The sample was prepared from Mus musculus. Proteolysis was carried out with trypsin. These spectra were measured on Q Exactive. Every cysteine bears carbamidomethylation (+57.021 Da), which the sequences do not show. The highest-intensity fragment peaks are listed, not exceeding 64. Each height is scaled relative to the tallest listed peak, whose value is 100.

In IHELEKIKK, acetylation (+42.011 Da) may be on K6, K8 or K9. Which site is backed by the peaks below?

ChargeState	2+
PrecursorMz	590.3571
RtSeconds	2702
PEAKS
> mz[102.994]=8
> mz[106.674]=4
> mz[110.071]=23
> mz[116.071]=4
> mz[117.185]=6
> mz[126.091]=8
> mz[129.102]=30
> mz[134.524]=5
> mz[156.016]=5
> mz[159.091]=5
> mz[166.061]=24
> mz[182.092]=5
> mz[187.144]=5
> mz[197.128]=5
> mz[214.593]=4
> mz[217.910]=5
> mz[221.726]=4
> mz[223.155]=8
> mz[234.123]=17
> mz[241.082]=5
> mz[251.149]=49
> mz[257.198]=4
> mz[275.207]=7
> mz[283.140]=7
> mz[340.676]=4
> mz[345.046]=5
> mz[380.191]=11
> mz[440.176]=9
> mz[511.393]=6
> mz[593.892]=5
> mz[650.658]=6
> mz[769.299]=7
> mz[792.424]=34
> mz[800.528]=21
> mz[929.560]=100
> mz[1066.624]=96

Assigned site K6: IHELEK[Acetyl]IKK. Take y2 at 275.207 and b6 at 792.424: this evidence fits K6 and not K8. The observation of y2 at 275.207 and b6 at 792.424 is consistent with K6 and inconsistent with K9.

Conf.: 99%
Fragment assignments: 110.071: Imm-H | 126.091: Imm-K(ac)-17 | 129.102: y1-18 | 223.155: a2 | 251.149: b2 | 257.198: y2-18 | 275.207: y2 | 380.191: b3 | 792.424: b6 | 800.528: y6 | 929.560: y7 | 1066.624: y8